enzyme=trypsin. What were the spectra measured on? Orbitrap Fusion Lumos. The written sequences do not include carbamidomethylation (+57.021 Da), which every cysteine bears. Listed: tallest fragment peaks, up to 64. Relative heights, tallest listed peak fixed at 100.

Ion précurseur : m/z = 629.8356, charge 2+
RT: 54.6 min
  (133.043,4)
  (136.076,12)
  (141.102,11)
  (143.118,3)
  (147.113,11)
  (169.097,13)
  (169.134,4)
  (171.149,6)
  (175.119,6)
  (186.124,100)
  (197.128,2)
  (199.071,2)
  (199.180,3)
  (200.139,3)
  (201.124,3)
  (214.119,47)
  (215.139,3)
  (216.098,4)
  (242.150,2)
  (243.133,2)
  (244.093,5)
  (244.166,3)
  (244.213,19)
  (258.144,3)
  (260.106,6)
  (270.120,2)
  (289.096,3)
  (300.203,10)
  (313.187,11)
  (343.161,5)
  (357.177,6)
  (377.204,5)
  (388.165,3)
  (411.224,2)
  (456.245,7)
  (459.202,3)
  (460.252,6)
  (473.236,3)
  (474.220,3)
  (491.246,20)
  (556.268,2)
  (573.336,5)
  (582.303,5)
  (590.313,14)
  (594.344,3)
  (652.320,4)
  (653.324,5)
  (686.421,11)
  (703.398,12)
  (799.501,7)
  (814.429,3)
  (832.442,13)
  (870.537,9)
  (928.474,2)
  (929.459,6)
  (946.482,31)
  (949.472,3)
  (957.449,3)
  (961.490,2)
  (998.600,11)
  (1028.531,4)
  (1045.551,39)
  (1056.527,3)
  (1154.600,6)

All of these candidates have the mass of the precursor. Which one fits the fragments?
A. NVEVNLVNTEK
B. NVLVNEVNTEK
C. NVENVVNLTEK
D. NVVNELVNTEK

D = NVVNELVNTEK. Matches (b and y ions) = 9 for A, 6 for B, 7 for C and 11 for D.

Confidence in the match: very strong, 99%
Peaks accounted for: 147.113 is y1, 377.204 is y3, 491.246 is y4, 590.313 is y5, 703.398 is y6, 832.442 is y7, 946.482 is y8, 1045.551 is y9, 214.119 is b2, 313.187 is b3, 556.268 is b5, 258.144 is y2-H2O, 473.236 is y4-H2O, 474.220 is y4-NH3, 814.429 is y7-H2O, 928.474 is y8-H2O, 929.459 is y8-NH3, 1028.531 is y9-NH3, 186.124 is a2, 215.139 is int(EL-CO), 216.098 is int(NT), 243.133 is int(EL), 244.093 is int(NE), 343.161 is int(VNE), 357.177 is int(NEL), 456.245 is int(VNEL)
Probably mixed in: VCQAILLSPTR, 2+, precursor 629.35. Ions: 175.119 is y1, 260.106 is b2, 388.165 is b3, 459.202 is b4, 460.252 is y4, 573.336 is y5, 686.421 is y6, 799.501 is y7, 870.537 is y8, 998.600 is y9